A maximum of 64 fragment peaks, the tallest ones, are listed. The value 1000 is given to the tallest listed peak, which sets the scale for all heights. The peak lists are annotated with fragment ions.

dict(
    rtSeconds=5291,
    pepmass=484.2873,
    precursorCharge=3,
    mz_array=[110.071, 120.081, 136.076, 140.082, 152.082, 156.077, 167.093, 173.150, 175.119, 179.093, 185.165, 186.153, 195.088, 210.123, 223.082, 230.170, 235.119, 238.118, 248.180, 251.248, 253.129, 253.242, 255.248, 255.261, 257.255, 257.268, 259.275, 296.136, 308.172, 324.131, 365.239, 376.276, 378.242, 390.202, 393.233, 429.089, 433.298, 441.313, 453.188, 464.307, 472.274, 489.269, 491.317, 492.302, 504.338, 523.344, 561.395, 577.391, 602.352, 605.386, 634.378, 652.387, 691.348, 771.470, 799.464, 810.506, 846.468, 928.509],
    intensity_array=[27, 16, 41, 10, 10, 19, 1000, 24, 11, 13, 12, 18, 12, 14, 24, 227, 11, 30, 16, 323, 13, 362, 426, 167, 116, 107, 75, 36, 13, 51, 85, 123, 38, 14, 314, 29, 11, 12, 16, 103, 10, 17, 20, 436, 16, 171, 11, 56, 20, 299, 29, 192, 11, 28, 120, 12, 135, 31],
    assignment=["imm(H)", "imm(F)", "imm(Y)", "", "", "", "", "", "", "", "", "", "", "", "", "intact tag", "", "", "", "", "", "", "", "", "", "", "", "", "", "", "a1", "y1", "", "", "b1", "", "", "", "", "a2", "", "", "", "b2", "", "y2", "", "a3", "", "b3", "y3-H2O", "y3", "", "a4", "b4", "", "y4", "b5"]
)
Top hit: (tmt)-YVIH(cam)EFK(tmt)
Confidence: 90%
Modified residues: a TMT 6/10/11-plex tag on the N-terminus, carbamidomethylation on H4 and a TMT 6/10/11-plex tag on K7 | Calculated monoisotopic mass: 1449.8386 Da | Share of listed intensity explained: 44% | Cleavages seen: 6 of 6 | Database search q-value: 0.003 | Source protein: Isocitrate dehydrogenase [NADP] (A0A3Q2C9H4) | Neutral mass: 1449.840 Da | Order taken from the database: none

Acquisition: Sample species: Cyprinodon variegatus. Conditions of this sample: run type: fraction series; material: liver; sex: male; TMT mix: 5 ethinyl estradiol 100 ng/L pools and 5 solvent control (DMSO) pools; time: 7 days exposure. Proteolysis: trypsin. Tandem mass spectra were obtained on LTQ Orbitrap Elite.